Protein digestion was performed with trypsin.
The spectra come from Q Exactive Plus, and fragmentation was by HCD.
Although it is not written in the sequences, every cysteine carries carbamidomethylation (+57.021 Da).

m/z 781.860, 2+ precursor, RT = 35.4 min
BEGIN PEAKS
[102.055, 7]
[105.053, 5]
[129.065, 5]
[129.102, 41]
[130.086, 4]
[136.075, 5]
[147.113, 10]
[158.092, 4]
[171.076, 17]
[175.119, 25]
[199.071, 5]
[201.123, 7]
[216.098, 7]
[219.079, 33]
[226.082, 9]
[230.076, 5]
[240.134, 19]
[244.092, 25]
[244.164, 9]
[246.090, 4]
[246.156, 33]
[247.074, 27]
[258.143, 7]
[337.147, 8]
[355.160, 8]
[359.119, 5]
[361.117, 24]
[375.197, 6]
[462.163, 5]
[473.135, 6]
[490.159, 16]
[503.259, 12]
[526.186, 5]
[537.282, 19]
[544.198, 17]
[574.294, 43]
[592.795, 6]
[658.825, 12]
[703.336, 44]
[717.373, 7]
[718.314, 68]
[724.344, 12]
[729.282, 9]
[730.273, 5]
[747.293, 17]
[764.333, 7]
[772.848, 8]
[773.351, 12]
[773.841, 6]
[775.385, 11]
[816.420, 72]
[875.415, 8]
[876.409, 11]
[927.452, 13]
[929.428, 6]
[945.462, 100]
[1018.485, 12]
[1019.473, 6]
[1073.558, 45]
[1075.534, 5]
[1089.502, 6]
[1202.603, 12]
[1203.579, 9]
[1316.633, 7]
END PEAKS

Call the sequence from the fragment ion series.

Precursor: m/z 781.860; charge: 2+; neutral mass: 1561.705 Da.

y series (read from the C-terminus; start 19.018, water plus a proton):
y1 175.119: +156.101 = R
y2 246.156: +71.037 = A
y3 375.197: +129.041 = E
y4 503.259: +128.062 = Q
y5 574.294: +71.035 = A
y6 703.336: +129.042 = E
y7 816.420: +113.084 = L/I
y8 945.462: +129.042 = E
y9 1073.558: +128.096 = K
y10 1202.603: +129.045 = E
y11 1316.633: +114.030 = N
Delta (MH+ - last y): 246.08 = possibly D + M (order not shown)

The b series is read from the N-terminus and starts from a proton (1.007):
b2 247.074: +246.067 = possibly D + M (order not shown)
b3 361.117: +114.043 = N
b4 490.159: +129.042 = E
b6 747.293: +257.134 = possibly A + W, or E + K, or R + T (order not shown)

What the steps support is {246.067}NEKELEAQEAR; they leave the rest open. L stands for leucine or isoleucine, which have the same mass.

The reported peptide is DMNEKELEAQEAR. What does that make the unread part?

- DM: calculated 246.067, observed 246.067
Its calculated mass is 1561.704 Da, and the precursor gives 1561.705.

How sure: almost certain
Matched peaks: 945.46 (y8) | 816.42 (y7) | 1073.56 (y9) | 703.34 (y6) | 574.29 (y5) | 246.16 (y2) | 219.08 (a2) | 247.07 (b2) | 175.12 (y1) | 244.09 (NE internal) | 361.12 (b3) | 537.28 (y9++) | 240.13 (EK-H2O internal) | 747.29 (b6) | 490.16 (b4) | 927.45 (y8-H2O) | 658.83 (y11++) | 724.34 (y12++) | 773.35 (precursor-NH3++) | 503.26 (y4) | 1202.60 (y10) | 729.28 (b6-H2O) | 226.08 (NE-H2O internal) | 772.85 (precursor-H2O++) | 216.10 (NE-CO internal) | 1316.63 (y11) | 102.06 (imm E) | 258.14 (EK internal) | 375.20 (y3) | 592.80 (y10-H2O++) | 473.14 (b4-NH3) | 730.27 (b6-NH3) | 462.16 (a4) | 246.09 (MN internal) | 158.09 (y1-NH3)